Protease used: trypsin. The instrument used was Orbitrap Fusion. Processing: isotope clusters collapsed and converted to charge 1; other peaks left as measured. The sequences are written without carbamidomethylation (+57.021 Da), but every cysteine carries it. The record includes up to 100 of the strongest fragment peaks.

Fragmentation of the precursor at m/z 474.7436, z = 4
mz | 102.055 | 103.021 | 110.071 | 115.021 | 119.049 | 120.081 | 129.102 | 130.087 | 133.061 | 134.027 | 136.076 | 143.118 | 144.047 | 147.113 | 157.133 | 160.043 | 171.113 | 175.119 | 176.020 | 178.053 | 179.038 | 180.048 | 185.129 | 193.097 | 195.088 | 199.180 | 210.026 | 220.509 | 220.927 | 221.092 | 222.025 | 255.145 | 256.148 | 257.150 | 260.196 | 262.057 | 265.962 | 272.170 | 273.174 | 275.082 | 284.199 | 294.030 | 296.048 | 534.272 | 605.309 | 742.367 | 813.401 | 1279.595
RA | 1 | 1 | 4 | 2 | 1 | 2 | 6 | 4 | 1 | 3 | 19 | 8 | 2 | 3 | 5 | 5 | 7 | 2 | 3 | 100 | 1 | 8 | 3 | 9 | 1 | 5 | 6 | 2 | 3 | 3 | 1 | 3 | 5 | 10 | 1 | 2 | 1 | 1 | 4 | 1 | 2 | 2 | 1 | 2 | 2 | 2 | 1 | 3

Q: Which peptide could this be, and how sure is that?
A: VAIIGYGSQGHAHACNLK, probability 99%

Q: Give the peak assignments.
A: y1 147.11, y2 260.20, y4 534.27, y5 605.31, y6 742.37, y7 813.40, y12 1279.60, b2 171.11, b3 284.20, y1-H2O 129.10, y1-NH3 130.09, a2 143.12, Imm-H 110.07, Imm-Y 136.08

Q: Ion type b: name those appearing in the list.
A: b2 and b3.

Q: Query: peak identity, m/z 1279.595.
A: The peak at m/z 1279.595 is y12: the last 12 residues (GSQGHAHACNLK), charge 1+.